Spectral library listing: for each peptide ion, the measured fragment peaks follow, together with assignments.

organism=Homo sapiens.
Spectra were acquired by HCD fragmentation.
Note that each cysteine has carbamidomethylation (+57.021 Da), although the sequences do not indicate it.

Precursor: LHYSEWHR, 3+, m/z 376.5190
110.072=69 imm. H,119.049=4,120.081=5,129.103=6,130.065=7,
136.076=69 imm. Y,138.067=5,156.593=8 y2 2+,159.092=49 imm. W,159.112=9,
166.062=27,170.061=6,175.120=50 y1,178.135=11,213.993=7,
217.137=5,223.109=15,223.156=19 a2,233.093=6,234.124=27,
241.120=26 y3-NH3 2+,249.633=20 y3 2+,251.108=7,251.151=60 b2,256.005=10,
273.030=7,273.136=20 int HY-CO,274.014=12,284.010=100,294.170=6 y2-H2O,
295.152=5 y2-NH3,301.131=24 int HY,305.148=7 y4-H2O 2+,312.179=68 y2,313.026=60,
332.820=15,334.959=5,338.148=4,338.184=4,338.824=71 y7 3+,
340.141=5,357.670=13 y5 2+,362.136=6,388.162=4 int HYS,409.223=8,
414.215=10 b3,430.196=6 y6-H2O 2+,430.692=8 y6-NH3 2+,439.203=26 y6 2+,480.257=8,
498.259=45 y3,501.245=5 b4,505.258=4,506.264=6,507.733=22 y7 2+,
517.207=14 int HYSE,609.289=5 y4-H2O,612.280=6 b5-H2O,627.302=25 y4,630.288=5 b5,
696.318=6 y5-H2O,714.333=59 y5,731.419=9,877.400=22 y6
Reliability: 99%

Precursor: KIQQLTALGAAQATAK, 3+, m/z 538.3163
110.072=4,129.066=6 int GA,129.102=52 y1-H2O,130.086=5 y1-NH3,145.097=4 int TA-CO,
147.112=14 y1,149.045=4,155.081=6 int TA-H2O,157.133=10 int AL-CO,171.113=4 int LG,
173.091=4 int TA,183.076=3,185.128=4 int AL,185.165=5,195.113=5,
197.127=11,199.180=11,200.102=18 int AQ,200.139=4 y2-H2O,201.124=3 y2-NH3,
212.139=4,218.149=10 y2,226.119=5,240.097=4,242.149=6 int IQ,
244.165=11,257.124=4 int QQ,281.049=5,283.048=4,283.139=3,
299.060=26,301.058=20,319.197=22 y3,325.186=6,339.202=6,
347.714=25 b6-H2O 2+,353.177=5,354.174=4,370.208=5 int IQQ,372.224=4 y4-H2O,
383.234=5 b7-H2O 2+,390.233=22 y4,417.035=5,425.210=4,498.303=15 b4,
500.285=3 y5-H2O,501.263=11 y5-NH3,507.248=3,518.290=19 y5,528.783=3,
553.272=6,589.330=43 y6,611.387=13 b5,638.351=4,660.368=28 y7,
694.422=26 b6-H2O,700.380=5,704.392=13,712.441=4 b6,717.387=100 y8,
765.455=6 b7-H2O,766.455=10,783.473=42 b7,830.469=12 y9
Reliability: 99%

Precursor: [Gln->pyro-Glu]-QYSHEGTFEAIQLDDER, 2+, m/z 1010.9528
104.582=5,110.072=48 imm. H,120.081=6 imm. F,160.130=4,175.119=32 y1,
179.093=5,197.104=9 int SH-CO,225.099=6 int SH,267.107=6 int HE,297.213=5,
304.162=84 y2,396.871=4,412.937=4,419.188=22 y3,426.924=5,
453.190=9,471.199=57 a4,481.184=10 b4-H2O,499.195=59 b4,512.143=5,
534.218=9 y4,600.242=16 a5,628.237=38 b5,641.825=5,647.301=12 y5,
682.779=4,685.258=13 b6,750.285=5,758.306=5 a7,768.296=24 b7-H2O,
775.360=13 y6,786.303=11 b7,814.281=5,830.385=6 y14 2+,843.489=6,
845.427=6,853.431=18,853.930=100,888.446=19 y7,905.382=6 a8,
915.349=5,927.358=5,933.380=6 b8,959.480=28 y8,1002.448=8,
1062.416=18 b9,1088.521=17 y9,1092.497=5,1133.456=11 b10,1151.794=5,
1174.611=5,1235.589=34 y10,1246.536=7 b11,1288.521=5,1336.633=13 y11,
1338.689=9,1393.659=27 y12,1453.664=5,1499.593=4,1504.680=6 y13-H2O,
1522.702=21 y13,1547.850=5,1573.769=5,1646.173=5
Reliability: 99%

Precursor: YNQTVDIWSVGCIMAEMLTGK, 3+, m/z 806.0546
120.082=8,129.103=16 y1-H2O,130.066=16,130.087=4 y1-NH3,136.076=18 imm. Y,
147.113=7 y1,159.092=6 imm. W,173.129=4,183.150=7,186.038=5,
187.109=4 y2-NH3,192.102=5,201.124=10 y4-NH3 2+,204.135=18 y2,213.088=4,
217.137=5,230.115=5 int QT,235.109=8,237.124=7,244.026=4,
263.104=6,265.119=5,305.183=48 y3,313.151=4,316.151=5 int TVD,
332.129=14 int MAE,375.167=7,393.177=5,418.267=19 y4,431.159=5,
440.718=5 y8 2+,445.211=4 int IMAE,463.169=7 int MAEM,476.216=9,494.226=8,
543.331=4,549.310=18 y5,557.286=4,561.195=10,575.284=15,
576.261=4,589.196=5,593.297=10,677.302=4,678.353=33 y6,
682.291=5,690.312=4,690.416=5,691.287=6,705.299=7,
708.321=13,749.389=77 y7,761.843=4,768.434=9,789.305=5,
803.397=14,804.389=4,821.405=14,880.429=100 y8,993.513=26 y9,
1153.537=7 y10,1391.581=8,1409.594=15,1522.669=5
Reliability: 99%

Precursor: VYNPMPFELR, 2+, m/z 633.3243
110.072=3,120.081=4 imm. F,129.103=4,130.087=3,136.076=38 imm. Y,
147.113=11,175.120=10 y1,183.150=3,199.109=2,201.107=3 int PM-CO,
212.103=2 int NP,213.993=11,227.104=3,229.101=3 int PM,231.019=2,
232.004=9,235.145=44 a2,241.998=4,245.129=2 b2-H2O,251.078=3,
255.020=16,256.004=4,263.141=27 b2,273.030=4,274.014=11,
278.114=11 int YN,284.010=15,288.204=10 y2,297.031=4,310.176=4,
313.026=3,326.116=2,331.190=4 y5 2+,343.145=4 int NPM,377.185=2 b3,
397.109=3,404.742=3,411.969=3,429.982=16,433.223=14,
445.235=3 y7 2+,453.974=2,454.986=20,455.967=10,466.988=3,
479.974=4,480.963=2,485.233=10,496.074=3,496.999=16,
509.991=3,643.286=4,644.342=3 y5-NH3,661.369=57 y5,715.388=8,
768.432=10,792.411=9 y6,841.238=2,842.243=3,889.463=100 y7,
925.528=10,1003.506=38 y8,1014.472=3,1177.540=8
Reliability: 99%